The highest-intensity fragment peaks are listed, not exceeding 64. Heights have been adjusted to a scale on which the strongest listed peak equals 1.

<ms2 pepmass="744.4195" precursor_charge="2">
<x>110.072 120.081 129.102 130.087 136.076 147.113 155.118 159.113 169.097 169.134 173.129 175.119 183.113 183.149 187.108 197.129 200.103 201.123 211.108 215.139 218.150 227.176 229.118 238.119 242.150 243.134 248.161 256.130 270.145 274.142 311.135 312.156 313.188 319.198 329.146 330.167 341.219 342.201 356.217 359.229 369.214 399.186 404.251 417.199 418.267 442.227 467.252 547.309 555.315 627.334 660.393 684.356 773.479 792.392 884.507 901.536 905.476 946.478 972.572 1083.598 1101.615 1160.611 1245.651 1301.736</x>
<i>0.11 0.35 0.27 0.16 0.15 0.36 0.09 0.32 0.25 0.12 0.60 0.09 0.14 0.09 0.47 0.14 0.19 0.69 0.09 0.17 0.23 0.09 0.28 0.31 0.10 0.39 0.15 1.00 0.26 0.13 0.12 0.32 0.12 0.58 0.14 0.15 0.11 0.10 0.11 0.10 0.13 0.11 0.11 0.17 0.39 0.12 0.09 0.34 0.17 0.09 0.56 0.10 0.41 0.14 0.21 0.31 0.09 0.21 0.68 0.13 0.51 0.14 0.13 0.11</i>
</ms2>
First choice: VSSLEAQILEVTAK (confident)
Modified residues: none | Elemental formula: C65H114N16O23 | Calculated monoisotopic mass: 1486.8243 Da | Intensity explained: 72% | Bond coverage: 12 of 13 | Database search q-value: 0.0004 | Observed mass: 1486.824 Da | Order not fixed by the main ion series: V1-S2
Annotation: y1-H2O (129.102), y1-NH3 (130.087), y1 (147.113), a2 (159.113), b2-H2O (169.097), b2 (187.108), internal AQ (200.103), y2-NH3 (201.123), internal EV-H2O (211.108), internal LE-CO (215.139), y2 (218.150), internal IL (227.176), internal EV (229.118), internal QI (242.150), internal LE (243.134), b3-H2O (256.130), b3 (274.142), internal EAQ-H2O (311.135), internal SLE-H2O (312.156), internal AQI (313.188), y3 (319.198), internal EAQ (329.146), internal SLE (330.167), internal LEV (342.201), internal ILE (356.217), b4-H2O (369.214), internal SSLE (417.199), y4 (418.267), internal LEAQ (442.227), y5 (547.309), y6 (660.393), y7 (773.479), y8-NH3 (884.507), y8 (901.536), y9 (972.572), y10-H2O (1083.598), y10 (1101.615), y12 (1301.736)

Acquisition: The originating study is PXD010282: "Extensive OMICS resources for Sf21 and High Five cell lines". The study's record names Spodoptera frugiperda and Trichoplusia ni. The sample: strain: Sf21; material: cells; extract: tryptic peptides, high pH reversed-phase prefractionated; method: MaxQuant Andromeda peak list, HCD FTMS. The protease here was trypsin. The peak lists were processed by MaxQuant, which moves fragments of known charge to their 1+ m/z.